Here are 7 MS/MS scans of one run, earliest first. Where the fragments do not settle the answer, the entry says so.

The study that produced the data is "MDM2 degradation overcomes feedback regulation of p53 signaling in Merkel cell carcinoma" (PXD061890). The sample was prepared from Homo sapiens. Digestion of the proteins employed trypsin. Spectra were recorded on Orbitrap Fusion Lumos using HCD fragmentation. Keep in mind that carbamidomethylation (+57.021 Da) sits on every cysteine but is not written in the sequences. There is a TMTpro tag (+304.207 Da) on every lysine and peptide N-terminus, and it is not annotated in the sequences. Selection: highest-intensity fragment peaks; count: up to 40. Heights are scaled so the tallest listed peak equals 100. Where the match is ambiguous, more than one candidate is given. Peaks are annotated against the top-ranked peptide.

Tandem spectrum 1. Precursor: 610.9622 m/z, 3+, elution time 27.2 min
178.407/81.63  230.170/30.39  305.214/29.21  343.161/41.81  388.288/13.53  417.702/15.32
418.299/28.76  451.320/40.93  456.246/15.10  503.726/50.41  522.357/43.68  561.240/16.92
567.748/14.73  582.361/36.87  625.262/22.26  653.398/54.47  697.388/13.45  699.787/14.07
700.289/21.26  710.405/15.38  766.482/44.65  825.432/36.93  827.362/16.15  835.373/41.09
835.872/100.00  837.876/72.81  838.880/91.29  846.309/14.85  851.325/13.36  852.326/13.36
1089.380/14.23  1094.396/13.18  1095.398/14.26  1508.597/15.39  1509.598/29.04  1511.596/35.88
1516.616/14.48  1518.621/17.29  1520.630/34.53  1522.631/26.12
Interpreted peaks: 451.320 [y1+], 582.361 [y2+], 697.388 [y3+], 417.702 [y4++], 503.726 [y6++], 561.240 [y7++], 418.299 [b1+], 710.405 [b3+], 825.432 [b4+], 305.214 [cleaved tag]
Leading candidate: IYEDGDDDMK with a sodium ion in place of a proton (+21.982 Da) (unlocalised)
Confidence in the match: strong, 90%
Close rivals: none found
Precursor neutral mass: 1829.865 Da

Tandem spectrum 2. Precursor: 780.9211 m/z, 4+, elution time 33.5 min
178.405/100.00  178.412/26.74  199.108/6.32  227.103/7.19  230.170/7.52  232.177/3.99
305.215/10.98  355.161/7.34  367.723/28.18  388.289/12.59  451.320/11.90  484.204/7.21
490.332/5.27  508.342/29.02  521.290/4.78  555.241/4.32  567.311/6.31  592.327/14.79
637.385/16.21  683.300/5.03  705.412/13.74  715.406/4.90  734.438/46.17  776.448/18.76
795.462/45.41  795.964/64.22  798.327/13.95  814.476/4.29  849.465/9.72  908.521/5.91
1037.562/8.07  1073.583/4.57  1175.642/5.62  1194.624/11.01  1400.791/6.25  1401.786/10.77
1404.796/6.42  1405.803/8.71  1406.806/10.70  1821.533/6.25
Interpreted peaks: 451.320 [y1+], 508.342 [y2+], 637.385 [y3+], 734.438 [y4+], 367.723 [y4++], 849.465 [y5+], 521.290 [b2+], 592.327 [b3+], 705.412 [b4+], 776.448 [b5+], 795.462 [b11++], 490.332 [y2-H2O+], 1037.562 [y15-H2O++], 355.161 [int PGAE], 484.204 [int PGAEE], 555.241 [int PGAEEA], 305.215 [cleaved tag], 795.964 [b11++ iso1]
Leading candidate: SEALAVD(-h2o)GAGKPGAEEAQDPEGK
Confidence in the match: very weak, 30%
Close rivals: none of these (moderate, 70%)
Precursor neutral mass: 3119.655 Da

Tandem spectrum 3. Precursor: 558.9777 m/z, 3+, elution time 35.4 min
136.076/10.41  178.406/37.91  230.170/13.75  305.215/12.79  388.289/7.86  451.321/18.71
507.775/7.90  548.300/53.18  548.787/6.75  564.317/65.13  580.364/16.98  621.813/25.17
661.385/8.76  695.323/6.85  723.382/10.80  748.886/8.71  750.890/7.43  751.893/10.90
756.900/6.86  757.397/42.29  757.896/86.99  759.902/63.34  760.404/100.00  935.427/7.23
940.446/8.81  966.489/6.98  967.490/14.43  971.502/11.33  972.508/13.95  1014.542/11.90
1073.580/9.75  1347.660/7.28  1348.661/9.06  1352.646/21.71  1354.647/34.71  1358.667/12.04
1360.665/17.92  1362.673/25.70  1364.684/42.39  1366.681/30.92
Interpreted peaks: none
Leading candidate: unassigned
Precursor neutral mass: 1673.911 Da

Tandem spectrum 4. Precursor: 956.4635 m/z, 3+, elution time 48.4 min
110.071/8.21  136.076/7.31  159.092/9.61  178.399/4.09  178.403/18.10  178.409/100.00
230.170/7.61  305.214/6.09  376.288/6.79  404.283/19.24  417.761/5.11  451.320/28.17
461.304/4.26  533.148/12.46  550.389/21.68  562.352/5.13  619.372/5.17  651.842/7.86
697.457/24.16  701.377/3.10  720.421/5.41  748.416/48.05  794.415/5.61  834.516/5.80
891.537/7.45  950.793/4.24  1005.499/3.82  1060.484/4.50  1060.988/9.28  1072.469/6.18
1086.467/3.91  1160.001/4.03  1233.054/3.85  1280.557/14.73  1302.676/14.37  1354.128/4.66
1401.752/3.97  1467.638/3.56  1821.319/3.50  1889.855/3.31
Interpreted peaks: 451.320 [y1+], 550.389 [y2+], 697.457 [y3+], 834.516 [y4+], 417.761 [y4++], 891.537 [y5+], 1302.676 [y10+], 651.842 [y10++], 1401.752 [y11+], 701.377 [y11++], 794.415 [y12++], 1060.484 [y16++], 404.283 [b1+], 461.304 [b2+], 562.352 [b3+], 619.372 [b4+], 748.416 [b5+], 1005.499 [b7+], 1280.557 [b9+], 376.288 [a1+], 720.421 [a5+], 950.793 [prec-NH3+++], 533.148 [int PCCD], 110.071 [Imm-H], 159.092 [Imm-W], 305.214 [cleaved tag], 1060.988 [y16++ iso1]
Leading candidate: VGTGEPCCDWVGD(-h2o)EGAGHFVK
Confidence in the match: weak, 50%
Close rivals: VGTGEPCCDWVGDE(-h2o)GAGHFVK (very weak, 35%); none of these (very weak, 15%)
Too few site-determining ions to place the modification firmly.
Precursor neutral mass: 2866.369 Da

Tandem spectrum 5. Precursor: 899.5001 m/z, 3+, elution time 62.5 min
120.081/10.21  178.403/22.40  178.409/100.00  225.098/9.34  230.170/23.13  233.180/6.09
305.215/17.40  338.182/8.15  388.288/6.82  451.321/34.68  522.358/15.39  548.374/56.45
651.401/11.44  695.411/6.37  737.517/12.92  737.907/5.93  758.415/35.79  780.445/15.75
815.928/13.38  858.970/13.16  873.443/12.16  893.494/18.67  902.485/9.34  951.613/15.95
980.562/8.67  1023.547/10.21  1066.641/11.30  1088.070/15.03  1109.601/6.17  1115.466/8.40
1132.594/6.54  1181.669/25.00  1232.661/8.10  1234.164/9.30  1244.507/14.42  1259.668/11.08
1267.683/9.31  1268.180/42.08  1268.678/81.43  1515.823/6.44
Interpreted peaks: none
Leading candidate: no peptide assigned
Precursor neutral mass: 2695.478 Da

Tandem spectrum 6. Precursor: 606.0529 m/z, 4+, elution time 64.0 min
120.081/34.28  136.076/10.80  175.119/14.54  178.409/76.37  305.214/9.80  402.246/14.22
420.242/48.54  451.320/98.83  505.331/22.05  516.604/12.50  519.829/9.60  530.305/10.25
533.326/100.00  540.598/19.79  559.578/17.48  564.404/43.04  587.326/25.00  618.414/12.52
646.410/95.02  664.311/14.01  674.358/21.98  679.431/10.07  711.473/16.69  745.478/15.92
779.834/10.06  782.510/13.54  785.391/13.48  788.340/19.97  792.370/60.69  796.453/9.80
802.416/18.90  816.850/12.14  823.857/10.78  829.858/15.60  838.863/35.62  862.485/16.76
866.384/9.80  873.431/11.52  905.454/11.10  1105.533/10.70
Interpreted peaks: 175.119 [y1+], 402.246 [y4+], 530.305 [y6+], 587.326 [y7+], 674.358 [y8+], 802.416 [y9+], 788.340 [y16++], 838.863 [y17++], 420.242 [b1+], 533.326 [b2+], 646.410 [b3+], 745.478 [b4+], 785.391 [y9-NH3+], 829.858 [y17-H2O++], 505.331 [a2+], 618.414 [a3+], 136.076 [Imm-Y], 305.214 [cleaved tag]
Leading candidate: DLLVTGAYEISDQSGGAGGLR with a calcium ion in place of two protons (+37.947 Da); the site is not settled
Confidence in the match: strong, 90%
Close rivals: none found
Precursor neutral mass: 2420.182 Da

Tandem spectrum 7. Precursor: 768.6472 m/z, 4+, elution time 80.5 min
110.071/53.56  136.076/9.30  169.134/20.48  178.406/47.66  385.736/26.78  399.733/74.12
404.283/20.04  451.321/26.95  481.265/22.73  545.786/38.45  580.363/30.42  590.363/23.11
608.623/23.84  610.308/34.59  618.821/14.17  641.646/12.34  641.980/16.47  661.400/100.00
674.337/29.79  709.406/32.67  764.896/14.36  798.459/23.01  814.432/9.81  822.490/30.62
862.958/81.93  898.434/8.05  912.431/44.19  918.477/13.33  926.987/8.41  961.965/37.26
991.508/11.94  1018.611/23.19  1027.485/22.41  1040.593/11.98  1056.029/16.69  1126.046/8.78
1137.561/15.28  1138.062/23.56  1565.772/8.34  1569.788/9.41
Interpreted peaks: 451.321 [y1+], 580.363 [y2+], 709.406 [y3+], 822.490 [y4+], 1018.611 [y6+], 764.896 [y10++], 814.432 [y11++], 862.958 [y12++], 926.987 [y13++], 991.508 [y14++], 1056.029 [y15++], 1137.561 [y16++], 404.283 [b1+], 590.363 [b2+], 661.400 [b3+], 798.459 [b4+], 399.733 [b4++], 481.265 [b5++], 545.786 [b6++], 610.308 [b7++], 674.337 [b8++], 912.431 [b12++], 961.965 [b13++], 1027.485 [b14++], 918.477 [y13-NH3++], 110.071 [Imm-H], 136.076 [Imm-Y], 1138.062 [y16++ iso1]
Leading candidate: VWAHYEEQPVEEVMPVLEEK with a sodium ion in place of a proton (+21.982 Da) (unlocalised)
Confidence in the match: strong, 90%
Close rivals: none found
Precursor neutral mass: 3070.560 Da